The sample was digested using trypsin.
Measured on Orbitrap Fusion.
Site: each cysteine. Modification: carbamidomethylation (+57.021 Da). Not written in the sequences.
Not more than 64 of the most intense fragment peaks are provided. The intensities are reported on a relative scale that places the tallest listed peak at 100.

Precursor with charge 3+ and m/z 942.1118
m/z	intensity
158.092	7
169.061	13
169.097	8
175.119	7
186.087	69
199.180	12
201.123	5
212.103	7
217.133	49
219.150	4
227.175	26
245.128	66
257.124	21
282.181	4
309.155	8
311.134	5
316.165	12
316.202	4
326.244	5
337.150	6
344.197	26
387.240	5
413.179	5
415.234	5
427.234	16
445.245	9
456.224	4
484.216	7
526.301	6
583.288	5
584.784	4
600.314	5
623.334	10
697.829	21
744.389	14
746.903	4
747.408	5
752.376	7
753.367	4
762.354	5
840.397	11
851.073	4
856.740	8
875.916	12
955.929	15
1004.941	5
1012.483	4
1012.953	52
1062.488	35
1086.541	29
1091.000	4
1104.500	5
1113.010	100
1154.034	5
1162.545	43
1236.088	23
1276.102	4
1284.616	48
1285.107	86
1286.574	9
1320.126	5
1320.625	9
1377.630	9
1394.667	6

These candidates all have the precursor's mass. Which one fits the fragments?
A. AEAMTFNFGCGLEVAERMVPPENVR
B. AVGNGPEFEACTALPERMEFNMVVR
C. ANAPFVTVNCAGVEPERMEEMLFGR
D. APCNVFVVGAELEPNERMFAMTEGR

Option C. Matches (b and y ions) = 1 for A, 1 for B, 20 for C and 2 for D.

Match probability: 99%
Peak annotations: 158.092 is a2 | 169.061 is b2-NH3 | 169.097 is internal AP | 175.119 is y1 | 186.087 is b2 | 201.123 is internal VT | 217.133 is internal PF-CO | 245.128 is internal PF | 257.124 is b3 | 316.165 is internal APF | 337.150 is b4-NH3 | 344.197 is internal PFV | 415.234 is internal APFV | 445.245 is internal PFVT | 484.216 is b5-NH3 | 583.288 is b6-NH3 | 584.784 is y9++ | 600.314 is b6 | 623.334 is y5 | 697.829 is y11++ | 752.376 is y6 | 762.354 is y12++ | 840.397 is y14++ | 856.740 is y22+++ | 875.916 is y15++ | 955.929 is y16++ | 1012.953 is y17++ | 1062.488 is y18++ | 1104.500 is y19-NH3++ | 1113.010 is y19++ | 1154.034 is y20-NH3++ | 1162.545 is y20++ | 1236.088 is y21++ | 1276.102 is y22-NH3++ | 1284.616 is y22++ | 1285.107 is y22++ isotope | 1320.126 is y23++ | 1320.625 is y23++ isotope | 1377.630 is y11-NH3 | 1394.667 is y11